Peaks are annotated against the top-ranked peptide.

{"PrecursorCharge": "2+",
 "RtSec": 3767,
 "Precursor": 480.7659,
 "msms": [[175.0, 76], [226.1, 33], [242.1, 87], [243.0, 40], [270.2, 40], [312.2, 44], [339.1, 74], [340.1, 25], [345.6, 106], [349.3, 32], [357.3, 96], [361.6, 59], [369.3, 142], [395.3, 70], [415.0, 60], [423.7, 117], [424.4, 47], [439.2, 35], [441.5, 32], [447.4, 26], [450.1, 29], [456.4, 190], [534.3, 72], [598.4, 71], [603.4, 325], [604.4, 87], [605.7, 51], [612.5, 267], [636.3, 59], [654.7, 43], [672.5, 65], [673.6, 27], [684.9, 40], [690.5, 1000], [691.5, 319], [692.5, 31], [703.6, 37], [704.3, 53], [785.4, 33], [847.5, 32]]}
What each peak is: a2 = 242.1; b2 = 270.2; y3 = 349.3; b3 = 357.3; b6 = 612.5
Match: RLSSAPSSR [moderate]
Measured neutral mass: 959.517 Da

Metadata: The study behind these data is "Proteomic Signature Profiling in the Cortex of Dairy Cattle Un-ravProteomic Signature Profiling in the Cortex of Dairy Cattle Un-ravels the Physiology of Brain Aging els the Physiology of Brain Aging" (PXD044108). The sample comes from Bos taurus. Conditions of this sample: material: brain cortex; health: healthy; treatment: adult (7-12 years). The enzyme used for digestion was trypsin. Instrument: LTQ Orbitrap, CID. The fragment scans are low resolution (about ±0.5 m/z).